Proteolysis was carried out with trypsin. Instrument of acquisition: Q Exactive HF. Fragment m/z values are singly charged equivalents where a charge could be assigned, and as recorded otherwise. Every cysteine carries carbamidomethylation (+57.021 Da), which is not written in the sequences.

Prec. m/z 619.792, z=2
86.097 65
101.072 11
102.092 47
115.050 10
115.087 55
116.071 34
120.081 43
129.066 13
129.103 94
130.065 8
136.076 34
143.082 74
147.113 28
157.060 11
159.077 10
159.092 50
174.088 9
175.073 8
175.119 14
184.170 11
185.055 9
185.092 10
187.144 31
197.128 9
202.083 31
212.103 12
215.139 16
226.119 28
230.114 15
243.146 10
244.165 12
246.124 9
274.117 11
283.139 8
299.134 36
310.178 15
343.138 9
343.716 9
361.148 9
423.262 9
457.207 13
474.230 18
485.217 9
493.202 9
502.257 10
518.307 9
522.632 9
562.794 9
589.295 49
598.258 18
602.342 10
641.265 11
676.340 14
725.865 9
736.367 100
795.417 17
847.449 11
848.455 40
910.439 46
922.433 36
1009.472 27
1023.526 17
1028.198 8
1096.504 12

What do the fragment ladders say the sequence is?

A neutral mass of 1237.569 Da follows from the precursor at m/z 619.792 with charge 2+.

Series: y; read from: C-terminus; start: water plus a proton (19.018):
y1 116.071: +97.053 = P
y2 244.165: +128.094 = K
y? 502.257: +258.092 = perhaps E + E
y? 589.295: +87.038 = S
y? 736.367: +147.072 = F
y? 922.433: +186.066 = W
y? 1009.472: +87.039 = S
y? 1096.504: +87.032 = S
Difference between MH+ and the last y ion: 142.07 = perhaps A + A

Starting from a proton (1.007), the b series reads from the N-terminus:
b2 143.082: +142.075 = perhaps A + A
b3 230.114: +87.032 = S

These singly charged ions give only part of the sequence: [142.075 Da]SSWFS[258.092 Da]KP.

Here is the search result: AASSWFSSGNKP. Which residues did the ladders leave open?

AA accounts for the 142.075 gap (calc. 142.074).
SGN accounts for the 258.092 gap (calc. 258.096).
Total: 1237.573 Da calculated, 1237.569 Da from the precursor.

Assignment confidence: very high
Peak assignments: 116.071 [y1], 244.165 [y2], 502.257 [y5], 589.295 [y6], 736.367 [y7], 922.433 [y8], 1009.472 [y9], 1096.504 [y10], 143.082 [b2], 230.114 [b3], 212.103 [b3-H2O], 299.134 [b4-H2O], 485.217 [b5-H2O], 115.087 [a2], 157.060 [internal SS-H2O], 159.077 [internal AS], 175.073 [internal SS], 243.146 [internal NK], 246.124 [internal SW-CO], 274.117 [internal SW], 343.138 [internal SSW-H2O], 361.148 [internal SSW], 120.081 [immonium F], 159.092 [immonium W]